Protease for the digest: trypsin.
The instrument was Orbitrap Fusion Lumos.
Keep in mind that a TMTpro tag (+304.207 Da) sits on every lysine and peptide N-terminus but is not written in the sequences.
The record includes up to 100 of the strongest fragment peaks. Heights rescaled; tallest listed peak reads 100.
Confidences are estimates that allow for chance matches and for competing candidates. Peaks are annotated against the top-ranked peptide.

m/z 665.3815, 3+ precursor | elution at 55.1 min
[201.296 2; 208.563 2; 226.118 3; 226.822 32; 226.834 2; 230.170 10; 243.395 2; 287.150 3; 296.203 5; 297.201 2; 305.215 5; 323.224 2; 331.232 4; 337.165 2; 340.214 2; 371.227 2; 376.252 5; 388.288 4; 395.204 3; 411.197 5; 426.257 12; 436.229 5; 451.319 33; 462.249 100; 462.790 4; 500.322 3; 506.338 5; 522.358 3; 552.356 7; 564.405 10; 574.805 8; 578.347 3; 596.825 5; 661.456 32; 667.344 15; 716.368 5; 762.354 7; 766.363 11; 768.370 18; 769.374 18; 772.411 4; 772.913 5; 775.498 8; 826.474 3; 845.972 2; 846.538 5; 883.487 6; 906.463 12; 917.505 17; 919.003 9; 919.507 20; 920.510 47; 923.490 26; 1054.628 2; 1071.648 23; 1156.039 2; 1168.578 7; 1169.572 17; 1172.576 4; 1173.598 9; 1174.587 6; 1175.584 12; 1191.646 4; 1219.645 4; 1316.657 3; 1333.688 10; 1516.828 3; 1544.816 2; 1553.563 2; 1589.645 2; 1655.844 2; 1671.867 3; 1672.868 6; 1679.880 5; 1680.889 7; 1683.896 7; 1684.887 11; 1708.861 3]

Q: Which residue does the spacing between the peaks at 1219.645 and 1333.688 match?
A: That is a gap of 114.043, so it matches asparagine (N) (residue mass 114.043).

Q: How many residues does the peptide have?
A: Number of residues: 12.

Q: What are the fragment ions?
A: 451.32 is y1, 564.41 is y2, 661.46 is y3, 331.23 is y3(2+), 775.50 is y4, 846.54 is y5, 1071.65 is y7, 376.25 is b1, 340.21 is b3(2+), 923.49 is b5, 462.25 is b5(2+), 574.81 is b7(2+), 1219.65 is b8, 1333.69 is b9, 667.34 is b9(2+), 772.41 is b11(2+), 1054.63 is y7-NH3, 906.46 is b5-NH3, 1316.66 is b9-NH3, 1191.65 is a8, 226.12 is int PQ, 411.20 is int PQAN, 305.22 is whole tag, 772.91 is b11(2+)+i

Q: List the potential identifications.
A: AFREDPQANPLK
Confidence: confident, 99%
Runners-up: -

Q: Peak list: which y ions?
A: y1, y2, y3, y4, y5 and y7.

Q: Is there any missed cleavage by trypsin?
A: Yes, 1; the enzyme did not cut after R3.